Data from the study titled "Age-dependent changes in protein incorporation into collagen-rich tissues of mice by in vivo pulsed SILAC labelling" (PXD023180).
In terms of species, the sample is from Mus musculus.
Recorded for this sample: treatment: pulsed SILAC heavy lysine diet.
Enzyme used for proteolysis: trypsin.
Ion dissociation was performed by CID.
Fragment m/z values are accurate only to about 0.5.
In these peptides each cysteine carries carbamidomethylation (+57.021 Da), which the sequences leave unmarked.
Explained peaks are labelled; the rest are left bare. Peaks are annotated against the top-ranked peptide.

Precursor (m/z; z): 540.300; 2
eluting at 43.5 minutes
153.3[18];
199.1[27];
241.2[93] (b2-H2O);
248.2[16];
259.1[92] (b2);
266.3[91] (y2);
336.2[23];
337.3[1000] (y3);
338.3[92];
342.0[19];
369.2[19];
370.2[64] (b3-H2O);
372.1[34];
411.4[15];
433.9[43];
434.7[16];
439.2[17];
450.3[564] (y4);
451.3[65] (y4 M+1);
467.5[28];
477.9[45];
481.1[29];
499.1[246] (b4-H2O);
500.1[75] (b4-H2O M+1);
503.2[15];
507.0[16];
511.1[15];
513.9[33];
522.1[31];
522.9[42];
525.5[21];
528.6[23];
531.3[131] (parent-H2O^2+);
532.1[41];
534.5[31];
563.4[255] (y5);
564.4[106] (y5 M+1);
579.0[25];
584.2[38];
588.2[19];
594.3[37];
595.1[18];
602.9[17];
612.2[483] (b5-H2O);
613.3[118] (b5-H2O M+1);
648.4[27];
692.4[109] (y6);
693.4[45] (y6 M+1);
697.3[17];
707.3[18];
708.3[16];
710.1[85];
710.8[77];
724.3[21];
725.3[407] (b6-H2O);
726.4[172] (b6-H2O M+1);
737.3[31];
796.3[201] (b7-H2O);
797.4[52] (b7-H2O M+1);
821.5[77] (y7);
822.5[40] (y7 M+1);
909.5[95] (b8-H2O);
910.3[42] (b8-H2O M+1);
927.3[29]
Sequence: EEEELIALK(+6)
Match probability: 0.99
Alternatives: none
Mods: a heavy SILAC label on K9
Formula: C41[13C]6H80N10O18
Matched intensity: 80%
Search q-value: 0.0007
Observed mass: 1078.585 Da
Stretches of unproven order: L8-K9